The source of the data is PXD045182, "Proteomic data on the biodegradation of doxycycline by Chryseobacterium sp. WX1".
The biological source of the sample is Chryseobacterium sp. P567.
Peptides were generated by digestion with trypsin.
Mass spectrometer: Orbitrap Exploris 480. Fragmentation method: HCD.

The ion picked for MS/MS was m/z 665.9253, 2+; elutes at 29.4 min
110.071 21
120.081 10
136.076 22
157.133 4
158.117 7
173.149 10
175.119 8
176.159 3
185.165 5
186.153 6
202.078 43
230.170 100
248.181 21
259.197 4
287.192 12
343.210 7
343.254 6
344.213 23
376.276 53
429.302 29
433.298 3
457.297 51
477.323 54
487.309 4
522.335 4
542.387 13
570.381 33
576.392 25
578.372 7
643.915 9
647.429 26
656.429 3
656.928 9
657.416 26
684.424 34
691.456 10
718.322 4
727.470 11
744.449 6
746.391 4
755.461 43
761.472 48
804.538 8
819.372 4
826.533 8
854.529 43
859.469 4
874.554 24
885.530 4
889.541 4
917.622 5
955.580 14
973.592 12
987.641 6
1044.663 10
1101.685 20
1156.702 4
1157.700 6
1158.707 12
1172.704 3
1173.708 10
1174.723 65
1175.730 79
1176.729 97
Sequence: [+229.1629]-GGLINAVTK[+229.1629]
Match probability: 0.99
Modifications: a TMT 6/10/11-plex tag on the N-terminus and a TMT 6/10/11-plex tag on K9
Calculated mass: 1329.8386 Da
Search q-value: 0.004
Protein match: TonB-dependent siderophore receptor (EU348_10515, A0A411DMP3)
Observed mass: 1329.836 Da
Termini: one end was not made by the enzyme
Stretches of unproven order: none
Identified fragments:
230.170	whole tag
259.197	a1
287.192	b1
344.213	b2
376.276	y1
429.302	a3
457.297	b3
477.323	y2
542.387	a4
570.381	b4
576.392	y3
647.429	y4
656.429	a5
657.416	prec-17^2
684.424	b5
727.470	a6
744.449	y5-17
755.461	b6
761.472	y5
826.533	a7
854.529	b7
874.554	y6
955.580	b8
987.641	y7
1044.663	y8